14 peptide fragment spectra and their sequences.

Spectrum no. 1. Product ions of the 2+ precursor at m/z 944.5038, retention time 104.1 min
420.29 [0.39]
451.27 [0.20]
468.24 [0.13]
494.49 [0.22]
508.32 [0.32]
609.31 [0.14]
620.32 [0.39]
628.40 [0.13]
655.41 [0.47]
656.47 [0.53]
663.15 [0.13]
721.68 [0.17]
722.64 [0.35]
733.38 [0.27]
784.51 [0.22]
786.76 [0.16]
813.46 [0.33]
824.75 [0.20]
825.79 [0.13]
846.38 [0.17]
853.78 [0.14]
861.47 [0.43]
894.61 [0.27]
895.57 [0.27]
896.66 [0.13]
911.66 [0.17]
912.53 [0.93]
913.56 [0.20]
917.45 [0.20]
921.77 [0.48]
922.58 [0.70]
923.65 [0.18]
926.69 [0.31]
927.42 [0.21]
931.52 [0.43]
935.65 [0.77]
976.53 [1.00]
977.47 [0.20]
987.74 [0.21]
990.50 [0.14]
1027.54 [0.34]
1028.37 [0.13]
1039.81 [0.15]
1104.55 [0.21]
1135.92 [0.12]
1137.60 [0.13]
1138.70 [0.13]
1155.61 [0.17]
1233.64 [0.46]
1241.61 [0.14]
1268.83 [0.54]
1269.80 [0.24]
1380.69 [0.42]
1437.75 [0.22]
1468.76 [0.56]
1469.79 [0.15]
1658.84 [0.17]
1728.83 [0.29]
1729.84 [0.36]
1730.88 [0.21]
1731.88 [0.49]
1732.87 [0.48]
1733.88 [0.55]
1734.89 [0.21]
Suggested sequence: (+304.21)-DAELQDQEFGK(+304.21) - confident
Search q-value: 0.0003
Protein match: 182 kDa tankyrase-1-binding protein (TNKS1BP1, Q9C0C2)
Residues whose order the peaks leave open: A2-E3
Marked peaks:
mz,ion
976.53,b6
912.53,y5
935.65,precursor-H2O++
1468.76,y10
1268.83,y8
655.41,y3
1233.64,b8
861.47,b5
1380.69,b9
620.32,b3
420.29,b1
1027.54,y6
508.32,y2
895.57,y5-NH3
733.38,b4
1269.80,y8 isotope
784.51,y4
1437.75,b10
1104.55,b7
977.47,b6 isotope
913.56,y5 isotope
451.27,y1
1155.61,y7
1469.79,y10 isotope
896.66,y5-NH3 isotope
1028.37,y6 isotope
1137.60,y7-H2O

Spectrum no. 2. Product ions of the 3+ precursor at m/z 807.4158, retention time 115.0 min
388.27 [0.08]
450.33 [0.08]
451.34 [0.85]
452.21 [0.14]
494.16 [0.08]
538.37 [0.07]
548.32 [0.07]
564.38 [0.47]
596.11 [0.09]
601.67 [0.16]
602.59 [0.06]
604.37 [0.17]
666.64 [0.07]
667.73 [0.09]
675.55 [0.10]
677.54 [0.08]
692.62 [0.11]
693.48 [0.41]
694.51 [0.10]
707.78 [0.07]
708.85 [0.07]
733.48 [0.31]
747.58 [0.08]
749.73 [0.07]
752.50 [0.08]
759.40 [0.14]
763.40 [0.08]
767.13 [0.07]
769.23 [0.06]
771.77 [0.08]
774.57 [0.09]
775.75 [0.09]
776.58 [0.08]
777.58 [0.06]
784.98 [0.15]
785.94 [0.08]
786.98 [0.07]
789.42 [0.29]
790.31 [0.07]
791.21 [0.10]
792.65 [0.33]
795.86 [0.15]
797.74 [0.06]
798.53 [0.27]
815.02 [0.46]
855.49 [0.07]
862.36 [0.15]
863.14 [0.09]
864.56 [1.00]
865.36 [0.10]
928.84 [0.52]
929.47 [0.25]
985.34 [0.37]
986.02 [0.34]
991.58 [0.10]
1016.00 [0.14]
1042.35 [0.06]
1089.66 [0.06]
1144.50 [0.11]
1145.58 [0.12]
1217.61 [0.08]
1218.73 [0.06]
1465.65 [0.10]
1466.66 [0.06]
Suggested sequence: (+304.21)-SIVEEEEDDDYVELK(+304.21) - confident
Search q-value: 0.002
Protein match: Lipopolysaccharide-responsive and beige-like anchor protein (LRBA, P50851)
Residues whose order the peaks leave open: S1-V3, E7-D10
Marked peaks:
mz,ion
864.56,b12++
451.34,y1
928.84,b13++
564.38,y2
815.02,b11++
693.48,y3
985.34,b14++
792.65,y4
733.48,b4 or b10++
604.37,b3
862.36,b5
452.21,y1 isotope
1465.65,b10
991.58,b6
694.51,y3 isotope
774.57,y4-H2O
1217.61,b8-H2O
855.49,b12-H2O++
1466.66,b10 isotope
1218.73,b8-H2O isotope

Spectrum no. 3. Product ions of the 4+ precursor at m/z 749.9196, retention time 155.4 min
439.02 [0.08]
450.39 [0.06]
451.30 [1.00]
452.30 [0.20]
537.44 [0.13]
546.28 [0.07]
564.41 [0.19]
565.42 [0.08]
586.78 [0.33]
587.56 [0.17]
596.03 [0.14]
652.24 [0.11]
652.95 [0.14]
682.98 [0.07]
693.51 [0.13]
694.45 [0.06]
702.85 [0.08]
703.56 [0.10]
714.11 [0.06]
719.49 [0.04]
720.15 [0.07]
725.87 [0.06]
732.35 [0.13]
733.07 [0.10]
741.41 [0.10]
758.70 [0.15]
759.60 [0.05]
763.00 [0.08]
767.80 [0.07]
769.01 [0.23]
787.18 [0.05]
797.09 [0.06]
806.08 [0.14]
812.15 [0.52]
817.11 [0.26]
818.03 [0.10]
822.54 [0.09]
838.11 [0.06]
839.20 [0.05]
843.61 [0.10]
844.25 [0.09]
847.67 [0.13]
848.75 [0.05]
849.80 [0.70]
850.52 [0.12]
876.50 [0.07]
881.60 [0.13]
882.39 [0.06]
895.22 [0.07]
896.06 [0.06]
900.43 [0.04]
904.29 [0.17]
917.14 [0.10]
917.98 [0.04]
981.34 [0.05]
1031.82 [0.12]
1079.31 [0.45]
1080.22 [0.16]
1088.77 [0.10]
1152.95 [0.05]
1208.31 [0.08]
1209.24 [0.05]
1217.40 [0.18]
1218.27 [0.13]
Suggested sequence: (+304.21)-TEDLIQSVLTEVEAQTIEELK(+304.21) - confident
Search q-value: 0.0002
Protein match: 1-phosphatidylinositol 4,5-bisphosphate phosphodiesterase beta-1 (PLCB1, Q9NQ66)
Residues whose order the peaks leave open: T1-I5, Q6-V8, Q15-T16
Marked peaks:
mz,ion
451.30,y1
1079.31,b17-H2O++
817.11,b12++
452.30,y1 isotope
564.41,y2
1217.40,b19++
904.29,y13++
758.70,b11-H2O++
847.67,y12++
881.60,b13++
693.51,y3
732.35,y10++
1031.82,b16++
917.14,b14++
822.54,y4
1208.31,b19-H2O++
702.85,b10++
565.42,y2 isotope
876.50,b5
682.98,y9++
694.45,y3 isotope
797.09,y11++

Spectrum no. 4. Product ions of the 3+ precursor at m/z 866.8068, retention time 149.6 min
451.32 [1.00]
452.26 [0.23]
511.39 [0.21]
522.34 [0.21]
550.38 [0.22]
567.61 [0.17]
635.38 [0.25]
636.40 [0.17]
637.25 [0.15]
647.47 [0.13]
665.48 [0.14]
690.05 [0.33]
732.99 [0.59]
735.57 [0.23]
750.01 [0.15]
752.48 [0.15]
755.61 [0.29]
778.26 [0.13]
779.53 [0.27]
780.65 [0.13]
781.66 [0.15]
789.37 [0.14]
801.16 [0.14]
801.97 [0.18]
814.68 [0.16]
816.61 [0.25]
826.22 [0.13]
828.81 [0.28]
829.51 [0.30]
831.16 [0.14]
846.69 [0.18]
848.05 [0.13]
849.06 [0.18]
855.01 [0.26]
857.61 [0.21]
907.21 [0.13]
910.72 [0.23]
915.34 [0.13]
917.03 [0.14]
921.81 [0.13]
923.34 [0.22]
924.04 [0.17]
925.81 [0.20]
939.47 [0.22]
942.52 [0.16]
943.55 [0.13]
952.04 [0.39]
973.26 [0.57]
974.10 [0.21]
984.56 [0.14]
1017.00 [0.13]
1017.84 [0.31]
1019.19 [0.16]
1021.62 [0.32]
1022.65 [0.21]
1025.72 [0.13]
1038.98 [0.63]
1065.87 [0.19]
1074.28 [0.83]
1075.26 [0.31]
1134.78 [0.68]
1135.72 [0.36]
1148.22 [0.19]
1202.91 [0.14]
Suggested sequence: (+304.21)-TLEPYILPFMFYNDVK(+304.21) - probable
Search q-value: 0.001
Protein match: Structural maintenance of chromosomes flexible hinge domain-containing protein 1 (SMCHD1, A6NHR9)
Residues whose order the peaks leave open: T1-I6, P8-F9
Marked peaks:
mz,ion
451.32,y1
1134.78,b7
732.99,y9++
1135.72,b7 isotope
690.05,b9++
1021.62,b6
755.61,b10++
779.53,y4
452.26,y1 isotope
910.72,b12++
550.38,y2
1022.65,b6 isotope
942.52,y5
789.37,y10++
665.48,y3
647.47,y3-H2O
780.65,y4 isotope

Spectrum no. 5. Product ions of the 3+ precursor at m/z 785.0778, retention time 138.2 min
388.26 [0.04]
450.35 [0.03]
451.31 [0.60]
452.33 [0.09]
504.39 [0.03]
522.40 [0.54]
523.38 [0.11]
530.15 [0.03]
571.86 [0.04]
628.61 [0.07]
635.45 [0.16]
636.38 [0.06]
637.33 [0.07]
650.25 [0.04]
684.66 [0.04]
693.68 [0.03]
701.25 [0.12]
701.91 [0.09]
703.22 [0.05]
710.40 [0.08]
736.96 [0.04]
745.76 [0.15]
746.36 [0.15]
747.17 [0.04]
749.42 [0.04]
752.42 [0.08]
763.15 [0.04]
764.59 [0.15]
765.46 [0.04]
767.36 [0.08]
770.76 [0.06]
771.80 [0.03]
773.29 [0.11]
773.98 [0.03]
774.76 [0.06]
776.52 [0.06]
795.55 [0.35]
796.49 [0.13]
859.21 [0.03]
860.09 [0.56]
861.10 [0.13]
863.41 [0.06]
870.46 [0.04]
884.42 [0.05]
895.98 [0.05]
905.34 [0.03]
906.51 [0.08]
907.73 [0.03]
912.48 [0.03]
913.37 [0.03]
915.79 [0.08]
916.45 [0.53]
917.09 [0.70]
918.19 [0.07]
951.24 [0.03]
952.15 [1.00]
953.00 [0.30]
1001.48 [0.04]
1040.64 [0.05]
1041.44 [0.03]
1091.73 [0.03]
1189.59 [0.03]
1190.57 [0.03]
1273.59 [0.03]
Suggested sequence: (+304.21)-DSENYFETEAVEIAK(+304.21) - confident
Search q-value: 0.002
Protein match: Breast cancer type 2 susceptibility protein (BRCA2, P51587)
Residues whose order the peaks leave open: D1-Y5, F6-E7, T8-E9
Marked peaks:
mz,ion
952.15,b14++
451.31,y1
860.09,b12++
522.40,y2
916.45,b13++
795.55,b11++
635.45,y3
745.76,b10++
764.59,y4
701.25,b9-H2O++
523.38,y2 isotope
452.33,y1 isotope
710.40,b9++
765.46,y4 isotope
504.39,y2-H2O
913.37,b5
1189.59,b7

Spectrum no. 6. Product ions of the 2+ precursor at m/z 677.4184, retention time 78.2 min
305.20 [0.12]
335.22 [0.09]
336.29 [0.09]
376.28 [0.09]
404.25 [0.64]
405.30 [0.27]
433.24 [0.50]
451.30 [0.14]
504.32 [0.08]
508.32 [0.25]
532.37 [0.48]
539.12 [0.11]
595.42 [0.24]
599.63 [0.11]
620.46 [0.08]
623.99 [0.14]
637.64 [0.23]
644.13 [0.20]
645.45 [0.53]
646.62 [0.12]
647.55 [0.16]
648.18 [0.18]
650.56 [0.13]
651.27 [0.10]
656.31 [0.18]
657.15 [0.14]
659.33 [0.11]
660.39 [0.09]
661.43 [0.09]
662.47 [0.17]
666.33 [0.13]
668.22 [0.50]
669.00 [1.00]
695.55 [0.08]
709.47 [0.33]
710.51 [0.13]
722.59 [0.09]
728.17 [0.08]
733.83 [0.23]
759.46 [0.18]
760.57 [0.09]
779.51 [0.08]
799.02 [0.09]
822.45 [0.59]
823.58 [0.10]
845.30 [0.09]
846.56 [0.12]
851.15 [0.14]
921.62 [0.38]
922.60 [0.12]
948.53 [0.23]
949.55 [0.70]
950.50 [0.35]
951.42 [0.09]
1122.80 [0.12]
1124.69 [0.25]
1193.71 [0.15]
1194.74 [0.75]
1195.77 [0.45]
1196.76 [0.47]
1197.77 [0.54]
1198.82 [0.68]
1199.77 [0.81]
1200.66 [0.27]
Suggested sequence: (+304.21)-QVINSGK(+304.21) - confident
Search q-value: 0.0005
Protein match: Protein PALS1 (PALS1, Q8N3R9)
Residues whose order the peaks leave open: none
Marked peaks:
mz,ion
822.45,y5
645.45,b3
433.24,b1
668.22,precursor-H2O++
532.37,b2
921.62,y6
709.47,y4
508.32,y2
595.42,y3
759.46,b4
451.30,y1
710.51,y4 isotope
646.62,b3 isotope
846.56,b5
922.60,y6 isotope
823.58,y5 isotope
760.57,b4 isotope
504.32,a2

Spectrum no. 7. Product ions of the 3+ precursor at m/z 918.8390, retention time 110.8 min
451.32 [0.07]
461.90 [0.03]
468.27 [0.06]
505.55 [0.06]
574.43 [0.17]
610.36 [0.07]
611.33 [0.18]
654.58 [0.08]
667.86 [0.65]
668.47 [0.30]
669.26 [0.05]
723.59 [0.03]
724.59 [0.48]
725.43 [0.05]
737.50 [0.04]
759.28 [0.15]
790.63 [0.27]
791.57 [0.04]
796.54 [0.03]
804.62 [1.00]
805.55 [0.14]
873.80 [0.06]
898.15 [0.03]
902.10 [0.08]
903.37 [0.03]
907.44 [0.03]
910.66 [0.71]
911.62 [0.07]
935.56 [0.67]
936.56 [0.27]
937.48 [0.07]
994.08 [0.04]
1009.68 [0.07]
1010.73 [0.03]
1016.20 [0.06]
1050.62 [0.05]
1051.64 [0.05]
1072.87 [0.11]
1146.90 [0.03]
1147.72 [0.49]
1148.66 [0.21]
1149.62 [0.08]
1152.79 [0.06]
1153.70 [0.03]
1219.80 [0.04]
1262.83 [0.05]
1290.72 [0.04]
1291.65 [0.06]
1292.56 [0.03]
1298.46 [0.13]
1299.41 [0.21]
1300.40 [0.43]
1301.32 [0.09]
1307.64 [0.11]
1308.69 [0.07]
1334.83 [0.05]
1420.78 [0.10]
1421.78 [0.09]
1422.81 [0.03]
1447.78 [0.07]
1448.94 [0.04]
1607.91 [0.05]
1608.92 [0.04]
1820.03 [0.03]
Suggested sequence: (+304.21)-K(+304.21)GQSPLDLC(+57.02)PDPNLC(+57.02)K(+304.21) - confident
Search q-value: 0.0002
Protein match: E3 ubiquitin-protein ligase MIB1 (MIB1, Q86YT6)
Residues whose order the peaks leave open: G2-Q3, P5-L6, P12-N13
Marked peaks:
mz,ion
804.62,b9++
910.66,b11++
935.56,y5
667.86,b7++
1147.72,y7
724.59,b8++ or y3
936.56,y5 isotope
1148.66,y7 isotope
611.33,y2
574.43,y7++
759.28,y10-H2O++
1307.64,y8
1072.87,b14++
1420.78,y9
1421.78,y9 isotope
654.58,y8++
1009.68,b4
1308.69,y8 isotope
1447.78,b8
451.32,y1
610.36,b6++
468.27,y5++
1016.20,b13++
505.55,b4++
1152.79,b15++
1607.91,b9
1050.62,y6
1334.83,b7
737.50,b1
1448.94,b8 isotope
1608.92,b9 isotope
1219.80,b6
1820.03,b11
1010.73,b4 isotope
461.90,b3++

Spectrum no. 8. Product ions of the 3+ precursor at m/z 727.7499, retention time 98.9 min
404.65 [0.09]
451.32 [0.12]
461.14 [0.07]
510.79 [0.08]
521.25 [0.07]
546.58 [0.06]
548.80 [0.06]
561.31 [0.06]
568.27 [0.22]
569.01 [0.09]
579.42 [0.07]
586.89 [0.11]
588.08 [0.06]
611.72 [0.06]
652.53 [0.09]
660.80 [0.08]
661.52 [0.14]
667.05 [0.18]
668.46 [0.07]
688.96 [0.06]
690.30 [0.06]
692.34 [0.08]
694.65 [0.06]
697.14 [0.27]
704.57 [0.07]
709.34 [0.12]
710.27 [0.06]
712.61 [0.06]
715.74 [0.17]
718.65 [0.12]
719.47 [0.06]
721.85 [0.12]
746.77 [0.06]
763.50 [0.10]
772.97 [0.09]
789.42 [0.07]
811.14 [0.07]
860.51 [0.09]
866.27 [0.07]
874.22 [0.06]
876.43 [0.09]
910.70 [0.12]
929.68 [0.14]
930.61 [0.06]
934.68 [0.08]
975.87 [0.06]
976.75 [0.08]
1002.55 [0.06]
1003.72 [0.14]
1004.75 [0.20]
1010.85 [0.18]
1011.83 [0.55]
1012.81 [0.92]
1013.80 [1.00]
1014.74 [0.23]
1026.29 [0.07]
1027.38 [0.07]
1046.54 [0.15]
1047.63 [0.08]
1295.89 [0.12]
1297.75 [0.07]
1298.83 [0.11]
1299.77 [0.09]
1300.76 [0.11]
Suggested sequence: (+304.21)-K(+304.21)AIVDSVAVEEQER - confident
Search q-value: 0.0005
Protein match: Protein EFR3 homolog B (EFR3B, Q9Y2G0)
Residues whose order the peaks leave open: K1-A2, I3-V4, S6-V7, E11-R14
Marked peaks:
mz,ion
697.14,b8++
568.27,b5++
1046.54,y9
1003.72,b4-NH3
661.52,b7++
721.85,precursor-H2O+++
860.51,y7
404.65,b2++
652.53,b7-H2O++
510.79,b4++
1047.63,y9 isotope
789.42,y6
811.14,b10++
561.31,y4
690.30,y5
746.77,b9++

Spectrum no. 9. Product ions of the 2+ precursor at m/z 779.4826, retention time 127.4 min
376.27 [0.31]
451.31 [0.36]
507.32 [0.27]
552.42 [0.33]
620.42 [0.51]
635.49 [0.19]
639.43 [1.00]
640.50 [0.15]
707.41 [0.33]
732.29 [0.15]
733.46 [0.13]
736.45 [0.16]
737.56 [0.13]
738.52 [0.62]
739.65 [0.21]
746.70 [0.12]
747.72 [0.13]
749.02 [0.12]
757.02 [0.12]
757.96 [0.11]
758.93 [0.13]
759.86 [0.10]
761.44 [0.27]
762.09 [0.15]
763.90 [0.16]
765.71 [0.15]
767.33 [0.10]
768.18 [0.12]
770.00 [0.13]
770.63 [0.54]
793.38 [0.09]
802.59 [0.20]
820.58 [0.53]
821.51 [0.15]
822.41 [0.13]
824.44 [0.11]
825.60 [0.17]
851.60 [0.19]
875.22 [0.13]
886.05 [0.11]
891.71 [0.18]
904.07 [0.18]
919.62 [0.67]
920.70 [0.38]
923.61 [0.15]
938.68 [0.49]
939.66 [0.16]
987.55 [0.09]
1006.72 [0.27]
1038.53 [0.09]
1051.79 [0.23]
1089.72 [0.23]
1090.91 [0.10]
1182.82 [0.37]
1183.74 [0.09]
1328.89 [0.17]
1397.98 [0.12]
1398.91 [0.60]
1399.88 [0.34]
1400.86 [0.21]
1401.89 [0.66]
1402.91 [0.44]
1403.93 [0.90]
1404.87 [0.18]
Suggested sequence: (+304.21)-AMLSLVSTK(+304.21) - confident
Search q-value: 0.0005
Protein match: Receptor-type tyrosine-protein phosphatase gamma (PTPRG, P23470)
Residues whose order the peaks leave open: none
Marked peaks:
mz,ion
639.43,y3
919.62,b6
738.52,y4
770.63,precursor-H2O++
820.58,b5
620.42,b3
938.68,y6
920.70,b6 isotope
1182.82,y8
451.31,y1
707.41,b4
552.42,y2
376.27,b1
1006.72,b7
507.32,b2
1051.79,y7
1089.72,b8-H2O
739.65,y4 isotope
802.59,b5-H2O
851.60,y5
939.66,y6 isotope
640.50,y3 isotope
821.51,b5 isotope
1090.91,b8-H2O isotope
1183.74,y8 isotope

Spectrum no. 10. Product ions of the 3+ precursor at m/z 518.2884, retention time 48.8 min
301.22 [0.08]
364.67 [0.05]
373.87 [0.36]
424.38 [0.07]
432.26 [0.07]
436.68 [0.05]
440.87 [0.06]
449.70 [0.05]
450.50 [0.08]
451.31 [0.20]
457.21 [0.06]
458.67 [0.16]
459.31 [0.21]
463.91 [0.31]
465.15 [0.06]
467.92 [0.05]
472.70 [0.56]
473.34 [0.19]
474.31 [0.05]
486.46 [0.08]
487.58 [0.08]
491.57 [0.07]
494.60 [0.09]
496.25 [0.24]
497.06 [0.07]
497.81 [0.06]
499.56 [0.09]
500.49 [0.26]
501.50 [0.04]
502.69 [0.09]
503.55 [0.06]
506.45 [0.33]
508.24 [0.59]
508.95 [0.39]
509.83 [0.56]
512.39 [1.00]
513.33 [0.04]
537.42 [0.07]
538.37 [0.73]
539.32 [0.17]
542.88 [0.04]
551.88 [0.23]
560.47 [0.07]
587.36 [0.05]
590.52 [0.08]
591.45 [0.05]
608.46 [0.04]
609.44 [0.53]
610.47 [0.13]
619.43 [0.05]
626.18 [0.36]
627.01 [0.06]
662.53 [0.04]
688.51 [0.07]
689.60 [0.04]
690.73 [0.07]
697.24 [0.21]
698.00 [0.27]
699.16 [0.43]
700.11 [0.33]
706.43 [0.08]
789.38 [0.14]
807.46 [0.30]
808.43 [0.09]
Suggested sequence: (+304.21)-ENASTHASK(+304.21) - confident
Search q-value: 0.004
Protein match: Isoform 5 of Golgin subfamily A member 4 (GOLGA4, Q13439-5)
Residues whose order the peaks leave open: N2-A3
Marked peaks:
mz,ion
512.39,precursor-H2O+++
538.37,y2
508.24,b7++
472.70,b6++
609.44,y3
373.87,y4++
807.46,b5
451.31,y1
539.32,y2 isotope
789.38,b5-H2O
610.47,y3 isotope
808.43,b5 isotope
706.43,b4
424.38,y5++
560.47,y8++
467.92,y6++
619.43,b3

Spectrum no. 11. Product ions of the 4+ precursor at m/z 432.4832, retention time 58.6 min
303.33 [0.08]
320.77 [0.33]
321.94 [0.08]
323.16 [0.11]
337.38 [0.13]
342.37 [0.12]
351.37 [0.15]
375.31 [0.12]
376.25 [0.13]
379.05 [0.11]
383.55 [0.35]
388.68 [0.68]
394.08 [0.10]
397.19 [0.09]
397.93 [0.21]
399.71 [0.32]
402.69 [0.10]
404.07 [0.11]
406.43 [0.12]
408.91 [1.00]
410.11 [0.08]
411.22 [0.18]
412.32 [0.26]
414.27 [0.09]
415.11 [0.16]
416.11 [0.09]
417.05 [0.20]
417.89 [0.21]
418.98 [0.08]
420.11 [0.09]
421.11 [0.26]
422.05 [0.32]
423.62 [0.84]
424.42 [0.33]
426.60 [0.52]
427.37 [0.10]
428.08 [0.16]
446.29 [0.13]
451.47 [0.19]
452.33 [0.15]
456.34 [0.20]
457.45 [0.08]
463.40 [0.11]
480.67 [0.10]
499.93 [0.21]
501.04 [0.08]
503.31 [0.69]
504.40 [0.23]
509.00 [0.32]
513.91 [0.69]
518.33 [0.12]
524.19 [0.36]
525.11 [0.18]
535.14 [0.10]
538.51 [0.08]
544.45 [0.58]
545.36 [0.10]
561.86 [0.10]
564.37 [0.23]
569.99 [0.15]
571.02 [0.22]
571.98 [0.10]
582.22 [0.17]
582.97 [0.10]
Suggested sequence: (+304.21)-ASTHDSLAHGASLR - confident
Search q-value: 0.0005
Protein match: Spermatogenesis-associated protein 2 (SPATA2, Q9UM82)
Residues whose order the peaks leave open: S2-T3, D5-L7, S12-R14
Marked peaks:
mz,ion
408.91,b5++ or b9+++
503.31,y5
513.91,y10++
388.68,y11+++
544.45,b8++
509.00,b7++
564.37,b3
504.40,y5 isotope
376.25,b1
446.29,y4
375.31,y3

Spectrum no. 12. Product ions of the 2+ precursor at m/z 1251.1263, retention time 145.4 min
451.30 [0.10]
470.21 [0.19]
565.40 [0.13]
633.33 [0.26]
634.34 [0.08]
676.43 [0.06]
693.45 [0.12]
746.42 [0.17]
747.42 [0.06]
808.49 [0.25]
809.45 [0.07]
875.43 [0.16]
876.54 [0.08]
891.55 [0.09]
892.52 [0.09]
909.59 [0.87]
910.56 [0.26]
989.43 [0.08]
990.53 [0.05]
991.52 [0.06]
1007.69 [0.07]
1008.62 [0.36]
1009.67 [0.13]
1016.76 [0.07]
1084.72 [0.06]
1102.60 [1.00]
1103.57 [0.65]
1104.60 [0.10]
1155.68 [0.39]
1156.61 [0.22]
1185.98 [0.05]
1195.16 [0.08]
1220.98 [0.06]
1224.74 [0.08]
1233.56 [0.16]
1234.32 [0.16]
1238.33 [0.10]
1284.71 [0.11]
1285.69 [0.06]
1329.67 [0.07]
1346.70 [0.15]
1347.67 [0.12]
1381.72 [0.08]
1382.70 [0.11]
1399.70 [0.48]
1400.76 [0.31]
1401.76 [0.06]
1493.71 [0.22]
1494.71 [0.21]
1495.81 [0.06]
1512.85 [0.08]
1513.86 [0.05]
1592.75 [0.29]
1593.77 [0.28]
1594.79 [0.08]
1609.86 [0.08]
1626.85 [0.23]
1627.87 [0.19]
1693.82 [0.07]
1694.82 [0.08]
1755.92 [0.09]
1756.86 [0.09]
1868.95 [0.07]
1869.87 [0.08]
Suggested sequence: (+42.01)-ADQLYLENIDEFVTDQNK(+304.21) - confident
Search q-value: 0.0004
Protein match: DNA polymerase delta subunit 3 (POLD3, Q15054)
Residues whose order the peaks leave open: A1-L4
Marked peaks:
mz,ion
1102.60,b9
909.59,y5
1103.57,b9 isotope
1399.70,y9
1155.68,y7
1008.62,y6
1400.76,y9 isotope
1592.75,b13
1593.77,b13 isotope
910.56,y5 isotope
633.33,b5
808.49,y4
1626.85,y11
1493.71,b12
1156.61,y7 isotope
1494.71,b12 isotope
470.21,b4
1627.87,y11 isotope
746.42,b6
875.43,b7
1346.70,b11
1009.67,y6 isotope
565.40,y2
1347.67,b11 isotope
693.45,y3
1382.70,y9-NH3
1284.71,y8
451.30,y1
1755.92,y12
1756.86,y12 isotope
892.52,y5-NH3
891.55,y5-H2O
876.54,b7 isotope
634.34,b5 isotope
1869.87,y13 isotope
1381.72,y9-H2O
1512.85,y10
1694.82,b14 isotope
1609.86,y11-NH3
989.43,b8
809.45,y4 isotope
1868.95,y13
1329.67,b11-NH3
1693.82,b14
1016.76,y14++
1007.69,y14-H2O++
1285.69,y8 isotope
1084.72,b9-H2O
747.42,b6 isotope
676.43,y3-NH3
991.52,y6-NH3
1513.86,y10 isotope

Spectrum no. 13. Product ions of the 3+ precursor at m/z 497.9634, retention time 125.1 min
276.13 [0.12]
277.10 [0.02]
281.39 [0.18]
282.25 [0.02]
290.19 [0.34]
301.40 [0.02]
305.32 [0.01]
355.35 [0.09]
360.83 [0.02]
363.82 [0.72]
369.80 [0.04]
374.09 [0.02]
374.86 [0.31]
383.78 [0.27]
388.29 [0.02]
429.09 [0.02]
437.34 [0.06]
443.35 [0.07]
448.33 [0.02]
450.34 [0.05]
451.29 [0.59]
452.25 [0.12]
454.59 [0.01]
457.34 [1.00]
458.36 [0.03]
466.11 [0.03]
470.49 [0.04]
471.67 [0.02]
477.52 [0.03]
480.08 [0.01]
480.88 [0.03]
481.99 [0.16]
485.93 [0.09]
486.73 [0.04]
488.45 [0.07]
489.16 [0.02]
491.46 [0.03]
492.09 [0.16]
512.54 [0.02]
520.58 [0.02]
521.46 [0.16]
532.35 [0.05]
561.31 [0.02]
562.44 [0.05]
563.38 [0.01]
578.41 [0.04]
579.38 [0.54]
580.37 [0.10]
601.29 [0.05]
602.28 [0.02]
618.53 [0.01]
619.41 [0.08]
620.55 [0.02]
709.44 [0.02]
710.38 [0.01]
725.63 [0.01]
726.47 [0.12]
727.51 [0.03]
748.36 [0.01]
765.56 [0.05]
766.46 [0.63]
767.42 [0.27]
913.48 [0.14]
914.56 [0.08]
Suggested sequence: (+304.21)-VQSFFQK(+304.21) - confident
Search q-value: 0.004
Protein match: Phosphatidylinositol 4-phosphate 3-kinase C2 domain-containing subunit alpha (PIK3C2A, O00443)
Residues whose order the peaks leave open: V1-Q2
Marked peaks:
mz,ion
457.34,b5++
363.82,y3++
766.46,b4
451.29,y1
579.38,y2
290.19,y2++
374.86,b4-H2O++
383.78,b4++
767.42,b4 isotope
492.09,precursor-H2O+++
521.46,b6++
913.48,b5
452.25,y1 isotope
726.47,y3
580.37,y2 isotope
619.41,b3
914.56,b5 isotope
437.34,y4++
532.35,b2
480.88,y5++
727.51,y3 isotope
709.44,y3-NH3
620.55,b3 isotope
710.38,y3-NH3 isotope

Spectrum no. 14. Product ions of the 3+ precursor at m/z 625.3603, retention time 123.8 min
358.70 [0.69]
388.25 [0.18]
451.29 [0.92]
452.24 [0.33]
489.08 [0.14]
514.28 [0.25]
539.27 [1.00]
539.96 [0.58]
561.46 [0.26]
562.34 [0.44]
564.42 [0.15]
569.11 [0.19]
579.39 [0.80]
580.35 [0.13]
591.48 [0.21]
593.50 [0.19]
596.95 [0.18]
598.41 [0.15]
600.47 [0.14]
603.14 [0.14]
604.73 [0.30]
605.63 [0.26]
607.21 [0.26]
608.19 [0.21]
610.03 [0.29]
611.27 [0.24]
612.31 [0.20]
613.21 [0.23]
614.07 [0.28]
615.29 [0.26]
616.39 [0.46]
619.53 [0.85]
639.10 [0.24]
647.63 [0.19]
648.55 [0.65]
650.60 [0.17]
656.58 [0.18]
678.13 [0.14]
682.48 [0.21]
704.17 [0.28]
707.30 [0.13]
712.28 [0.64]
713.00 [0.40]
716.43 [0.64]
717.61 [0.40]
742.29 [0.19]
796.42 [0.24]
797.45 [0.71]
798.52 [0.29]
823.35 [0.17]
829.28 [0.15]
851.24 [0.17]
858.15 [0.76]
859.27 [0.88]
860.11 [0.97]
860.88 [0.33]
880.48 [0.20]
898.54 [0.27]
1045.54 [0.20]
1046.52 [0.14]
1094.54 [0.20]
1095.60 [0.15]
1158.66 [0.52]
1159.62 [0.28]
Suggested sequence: (+304.21)-YTLDTFLHQK(+304.21) - confident
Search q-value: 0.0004
Protein match: A-kinase anchor protein 11 (AKAP11, Q9UKA4)
Residues whose order the peaks leave open: Y1-L3
Marked peaks:
mz,ion
539.27,y6++
451.29,y1
619.53,precursor-H2O+++
579.39,y2
797.45,b4
358.70,y3++
648.55,b8++
716.43,y3
712.28,b9++
1158.66,b7
452.24,y1 isotope
798.52,b4 isotope
1159.62,b7 isotope
898.54,b5
514.28,b6-H2O++
682.48,b3
1045.54,b6
880.48,b5-H2O
596.95,y7++
1046.52,b6 isotope
489.08,y5++
580.35,y2 isotope

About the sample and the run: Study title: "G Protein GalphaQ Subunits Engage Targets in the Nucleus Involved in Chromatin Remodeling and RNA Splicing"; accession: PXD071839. Sample species: Homo sapiens. Conditions of this sample: strain: HEK293A; material: cells; extract: streptavidin pulldown of biotinylated proteins; multiplexed conditions: Galphaq(Q209L)-TurboID, Galphaq(wild type)-TurboID, TurboID-CaaX control. Digestion was done with trypsin. Tandem mass spectra were obtained on Orbitrap Fusion by means of CID fragmentation. Fragment masses are of low resolution, good to about 0.5 m/z.